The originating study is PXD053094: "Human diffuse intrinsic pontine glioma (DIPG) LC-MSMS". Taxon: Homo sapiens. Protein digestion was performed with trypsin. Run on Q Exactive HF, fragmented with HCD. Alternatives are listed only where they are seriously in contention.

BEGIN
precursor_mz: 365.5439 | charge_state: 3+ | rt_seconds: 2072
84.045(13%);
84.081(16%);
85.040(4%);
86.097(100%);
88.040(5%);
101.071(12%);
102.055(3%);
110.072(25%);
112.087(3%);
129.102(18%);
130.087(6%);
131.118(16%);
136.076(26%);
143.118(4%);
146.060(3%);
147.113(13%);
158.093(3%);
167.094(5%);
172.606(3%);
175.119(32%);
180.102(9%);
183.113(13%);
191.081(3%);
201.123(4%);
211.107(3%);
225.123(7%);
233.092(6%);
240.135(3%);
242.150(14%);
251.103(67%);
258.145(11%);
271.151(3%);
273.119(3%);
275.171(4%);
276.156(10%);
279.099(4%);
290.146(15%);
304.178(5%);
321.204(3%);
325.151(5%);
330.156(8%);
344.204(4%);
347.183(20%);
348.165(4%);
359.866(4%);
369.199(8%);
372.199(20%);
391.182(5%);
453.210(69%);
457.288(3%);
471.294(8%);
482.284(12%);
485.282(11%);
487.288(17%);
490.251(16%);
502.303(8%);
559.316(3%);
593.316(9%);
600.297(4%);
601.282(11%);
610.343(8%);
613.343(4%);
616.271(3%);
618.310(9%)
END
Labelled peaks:
| m/z | ion |
|---|---|
| 175.119 | y1 +R |
| 369.199 | y2 +H[Carbamidomethyl] |
| 482.284 | y3 +L |
| 610.343 | y4 +Q |
| 271.151 | b2 +RN |
| 372.199 | b3 +T |
| 485.282 | b4 +L |
| 613.343 | b5 +Q |
| 158.093 | y1-NH3 |
| 593.316 | y4-NH3 |
| 344.204 | a3 |
| 457.288 | a4 |
| 359.866 | precursor-NH3 3+ |
| 84.045 | immonium Q-NH3 |
| 86.097 | immonium L/I |
| 101.071 | immonium Q |
| 110.072 | immonium H |
| 112.087 | immonium R-NH3 |
Top hit: RNTLQLH[Carbamidomethyl]R [0.90]
Mods: carbamidomethylation on H7
Chemical formula: C45H79N19O13
Calculated mass: 1093.6105 Da
Mass error: -0.6 ppm
Bond coverage: 6 of 7
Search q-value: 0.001
Source protein: Large ribosomal subunit protein eL15 (RPL15, P61313)
Protein's organism: Homo sapiens
Observed mass: 1093.610 Da